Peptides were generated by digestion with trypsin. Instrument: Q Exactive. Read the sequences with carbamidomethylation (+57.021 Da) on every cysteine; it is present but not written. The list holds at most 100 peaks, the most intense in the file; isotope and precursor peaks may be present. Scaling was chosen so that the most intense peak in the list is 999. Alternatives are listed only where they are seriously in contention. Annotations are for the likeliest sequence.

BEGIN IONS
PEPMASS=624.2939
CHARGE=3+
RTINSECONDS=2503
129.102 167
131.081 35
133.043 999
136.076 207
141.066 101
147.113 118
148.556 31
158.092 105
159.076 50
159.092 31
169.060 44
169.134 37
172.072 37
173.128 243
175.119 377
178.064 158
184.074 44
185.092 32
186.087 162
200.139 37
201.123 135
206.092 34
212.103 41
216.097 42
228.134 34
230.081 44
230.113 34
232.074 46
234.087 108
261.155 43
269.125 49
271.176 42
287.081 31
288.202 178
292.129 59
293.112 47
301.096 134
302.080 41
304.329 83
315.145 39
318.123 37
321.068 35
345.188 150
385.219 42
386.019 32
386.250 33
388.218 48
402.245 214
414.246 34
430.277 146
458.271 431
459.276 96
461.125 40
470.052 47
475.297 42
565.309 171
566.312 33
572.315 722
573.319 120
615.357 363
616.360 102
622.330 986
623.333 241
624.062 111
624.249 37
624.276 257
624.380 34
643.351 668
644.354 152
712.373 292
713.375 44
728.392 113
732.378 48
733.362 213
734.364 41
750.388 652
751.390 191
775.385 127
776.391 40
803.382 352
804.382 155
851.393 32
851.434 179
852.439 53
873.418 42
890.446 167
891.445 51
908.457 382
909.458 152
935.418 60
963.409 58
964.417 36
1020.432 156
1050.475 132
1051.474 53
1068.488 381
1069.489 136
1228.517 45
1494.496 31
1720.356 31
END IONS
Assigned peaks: 133.043 C(cam) immonium, 622.330 y5, 572.315 b5, 643.351 b6, 750.388 y6, 458.271 b4, 908.457 y8, 1068.488 y9, 175.119 y1, 615.357 a6, 803.382 b7, 623.333 y5+i, 402.245 y3, 733.362 y6-17, 136.076 Y immonium, 751.390 y6+i, 851.434 y7, 288.202 y2, 565.309 y4, 890.446 y8-18, 186.087 NA internal, 1020.432 b9, 804.382 b7+i, 644.354 b6+i, 909.458 y8+i, 345.188 b3, 430.277 a4, 1069.489 y9+i, 1050.475 y9-18, 775.385 a7, 573.319 b5+i, 158.092 y1-17, 616.360 a6+i, 141.066 GT-18 internal, 459.276 b4+i, 935.418 a8, 963.409 b8, 1051.474 y9-18+i, 852.439 y7+i, 891.445 y8-18+i, 159.076 GT internal, 232.074 AC internal, 1228.517 y10, 385.219 y3-17, 271.176 y2-17, 734.364 y6-17+i, 212.103 TQ-18 internal, 776.391 a7+i, 200.139 IN-28 internal, 964.417 b8+i, 131.081 GT-28 internal, 321.068 CC internal, 230.113 TQ internal, 228.134 IN internal, 566.312 y4+i
Putative peptide: RSTINACCGTQGYNIR (very strong)
Modified residues: only the fixed ones; Formula: C74H123N27O26S2; Theoretical neutral mass: 1869.8574 Da; Mass error: +1.3 ppm; Backbone bonds with an ion: 13 of 15; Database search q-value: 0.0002